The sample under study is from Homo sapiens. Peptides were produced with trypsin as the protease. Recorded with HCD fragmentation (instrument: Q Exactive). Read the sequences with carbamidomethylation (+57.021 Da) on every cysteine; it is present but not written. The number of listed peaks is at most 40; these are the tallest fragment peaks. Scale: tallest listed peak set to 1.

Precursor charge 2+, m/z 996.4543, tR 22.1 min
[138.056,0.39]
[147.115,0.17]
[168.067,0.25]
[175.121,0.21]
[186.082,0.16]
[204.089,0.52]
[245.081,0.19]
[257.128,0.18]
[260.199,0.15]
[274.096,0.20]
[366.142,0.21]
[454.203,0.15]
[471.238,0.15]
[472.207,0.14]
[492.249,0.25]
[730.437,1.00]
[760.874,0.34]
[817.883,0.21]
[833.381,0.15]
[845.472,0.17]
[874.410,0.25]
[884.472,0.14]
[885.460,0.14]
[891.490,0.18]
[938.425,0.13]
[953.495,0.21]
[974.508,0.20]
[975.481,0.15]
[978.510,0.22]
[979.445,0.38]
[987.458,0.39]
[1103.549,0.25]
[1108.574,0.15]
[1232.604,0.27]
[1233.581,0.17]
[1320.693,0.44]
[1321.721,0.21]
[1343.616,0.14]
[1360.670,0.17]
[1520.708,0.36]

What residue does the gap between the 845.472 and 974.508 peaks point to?
Gap: 129.036 | Match: glutamate (E) | Residue mass: 129.043

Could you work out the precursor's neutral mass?
1990.894 Da = 2 × (m/z − 1.00728).

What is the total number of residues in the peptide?
Its length is 16 residues.

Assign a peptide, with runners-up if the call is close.
1. EDLNCQEEEDPMNKLK [99%]

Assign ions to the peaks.
730.437 is y(6) | 987.458 is precursor-H2O(2+) | 1520.708 is y(12) | 1232.604 is y(10) | 874.410 is y(14)(2+) | 1103.549 is y(9) | 817.883 is y(13)(2+) | 974.508 is y(8) | 245.081 is b(2) | 147.115 is y(1) | 1360.670 is y(11) | 845.472 is y(7) | 260.199 is y(2) | 454.203 is b(4)-H2O | 1343.616 is y(11)-NH3 | 472.207 is b(4)

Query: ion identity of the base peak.
The ion observed at m/z 730.437 is y(6). It represents the last 6 residues (PMNKLK), charge 1+.

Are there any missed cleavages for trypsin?
n = 1; after K14.